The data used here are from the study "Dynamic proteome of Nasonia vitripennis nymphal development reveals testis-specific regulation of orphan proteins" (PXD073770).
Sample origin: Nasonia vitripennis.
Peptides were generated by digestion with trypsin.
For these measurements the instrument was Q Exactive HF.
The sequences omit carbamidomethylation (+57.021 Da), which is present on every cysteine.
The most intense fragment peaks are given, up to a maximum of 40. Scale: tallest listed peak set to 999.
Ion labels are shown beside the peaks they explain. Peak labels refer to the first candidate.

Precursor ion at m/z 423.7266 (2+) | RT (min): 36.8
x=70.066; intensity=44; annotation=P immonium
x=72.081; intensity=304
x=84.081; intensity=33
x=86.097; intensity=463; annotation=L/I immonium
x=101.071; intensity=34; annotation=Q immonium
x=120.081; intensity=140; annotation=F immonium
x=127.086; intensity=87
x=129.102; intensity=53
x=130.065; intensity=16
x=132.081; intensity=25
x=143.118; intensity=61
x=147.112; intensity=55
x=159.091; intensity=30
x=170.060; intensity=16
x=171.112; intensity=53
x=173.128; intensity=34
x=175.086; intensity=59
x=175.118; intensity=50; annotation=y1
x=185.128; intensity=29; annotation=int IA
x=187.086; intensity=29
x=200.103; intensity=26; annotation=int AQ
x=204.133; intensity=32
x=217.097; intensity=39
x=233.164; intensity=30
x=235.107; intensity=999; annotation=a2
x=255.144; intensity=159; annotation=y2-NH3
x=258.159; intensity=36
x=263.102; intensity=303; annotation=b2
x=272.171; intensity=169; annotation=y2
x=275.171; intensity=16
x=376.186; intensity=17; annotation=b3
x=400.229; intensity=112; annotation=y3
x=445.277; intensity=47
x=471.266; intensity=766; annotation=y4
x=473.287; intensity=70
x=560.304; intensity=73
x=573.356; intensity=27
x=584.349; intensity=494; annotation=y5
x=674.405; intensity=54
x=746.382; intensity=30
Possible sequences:
1. DFIAQPR, 0.98
Modified residues: none | Elemental formula: C38H59N11O11 | Calculated mass: 845.4396 Da | Precursor error: -1.1 ppm | Share of listed intensity explained: 74% | Cleavages seen: 5 of 6 | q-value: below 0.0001 | Precursor neutral mass: 845.439 Da | Residues the ladder does not order: D1-F2